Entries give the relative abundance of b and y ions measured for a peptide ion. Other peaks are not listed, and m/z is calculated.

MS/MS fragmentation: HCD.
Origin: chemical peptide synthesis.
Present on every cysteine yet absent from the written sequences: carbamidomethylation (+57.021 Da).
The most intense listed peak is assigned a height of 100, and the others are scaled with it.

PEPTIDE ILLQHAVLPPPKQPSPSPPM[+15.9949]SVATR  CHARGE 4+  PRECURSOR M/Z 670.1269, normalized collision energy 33
175.119 5 y1
227.175 10 b2
276.167 1 y2
338.711 3 b6^2
340.259 1 b3
340.673 1 y6^2
347.204 5 y3
388.245 4 b7^2
389.200 19 y7^2
437.726 100 y8^2
444.787 1 b8^2
446.272 3 y4
493.313 5 b9^2
529.769 5 y10^2
533.304 13 y5
541.840 1 b10^2
573.285 1 y11^2
597.314 4 y17^3
605.377 6 b5
621.811 1 y12^2
676.414 17 b6
680.340 7 y6
775.482 34 b7
777.392 30 y7
798.414 5 y15^2
801.447 5 b23^3
846.941 10 y16^2
855.472 2 y24^3
874.445 13 y8
888.567 40 b8
895.467 12 y17^2
902.528 6 b17^2
961.477 3 y9
985.619 2 b9
1058.530 5 y10
1145.562 2 y11
1242.615 4 y12

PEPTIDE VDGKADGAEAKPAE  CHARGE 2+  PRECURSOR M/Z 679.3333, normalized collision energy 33
148.060 2 y1
215.103 6 b2
219.098 9 y2
272.124 4 b3
316.150 100 y3
400.219 6 b4
422.196 1 b9^2
444.245 11 y4
471.256 14 b5
515.282 7 y5
521.762 1 b11^2
543.775 5 y11^2
570.288 4 b12^2
572.286 32 y12^2
586.283 11 b6
605.807 4 b13^2
629.799 11 y13^2
643.305 8 b7
644.325 5 y6
714.342 5 b8
715.362 3 y7
772.384 8 y8
843.384 7 b9
887.411 10 y9
914.421 9 b10
958.448 14 y10
1042.516 15 b11
1086.543 1 y11
1143.564 1 y12
1258.591 1 y13

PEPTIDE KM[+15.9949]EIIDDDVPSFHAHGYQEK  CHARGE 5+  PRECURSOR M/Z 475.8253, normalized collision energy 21
147.113 1 y1
259.636 1 b4^2
276.138 1 b2
316.178 2 b5^2
373.691 2 b6^2
405.180 3 b3
434.207 24 y11^3
467.230 6 y12^3
485.230 2 y8^2
505.572 1 y13^3
518.264 54 b4
538.252 1 b9^2
543.915 3 y14^3
558.765 2 y9^2
582.257 11 y15^3
602.281 4 y10^2
619.952 1 y16^3
624.299 1 y5
631.348 6 b5
650.807 100 y11^2
700.341 6 y12^2
746.375 1 b6
757.855 8 y13^2
761.358 1 y6
815.368 1 y14^2
832.395 1 y7
872.882 1 y15^2
976.429 1 b8

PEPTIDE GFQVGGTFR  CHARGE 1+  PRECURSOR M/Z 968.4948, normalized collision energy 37
175.119 62 y1
205.097 43 b2
322.187 13 y2
333.156 100 b3
480.257 15 y4
537.278 16 y5

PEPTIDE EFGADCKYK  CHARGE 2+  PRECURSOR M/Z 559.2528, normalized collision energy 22
147.113 13 y1
277.118 28 b2
310.176 12 y2
405.177 4 b4
421.197 32 y7^2
438.271 3 y3
494.731 57 y8^2
520.204 8 b5
598.302 34 y4
713.329 24 y5
784.366 4 y6
808.329 3 b7
841.387 100 y7
971.393 9 b8

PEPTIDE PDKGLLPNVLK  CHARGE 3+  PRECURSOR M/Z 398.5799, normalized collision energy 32
147.113 30 y1
213.087 14 b2
256.147 3 b5^2
260.197 27 y2
285.684 42 y5^2
312.689 3 b6^2
341.182 19 b3
342.226 1 y6^2
359.265 17 y3
361.216 2 b7^2
398.203 26 b4
418.237 2 b8^2
467.771 1 b9^2
473.308 28 y4
511.287 24 b5
570.361 100 y5
624.372 12 b6
683.445 4 y6
835.467 3 b8
853.551 3 y8
934.536 1 b9

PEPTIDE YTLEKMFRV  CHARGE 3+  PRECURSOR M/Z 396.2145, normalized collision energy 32
118.086 3 y1
265.118 7 b2
274.187 10 y2
340.699 17 y5^2
405.221 9 y6^2
421.256 54 y3
461.763 16 y7^2
512.286 17 y8^2
535.279 4 b8^2
552.296 100 y4
680.391 85 y5
809.434 95 y6
922.518 3 y7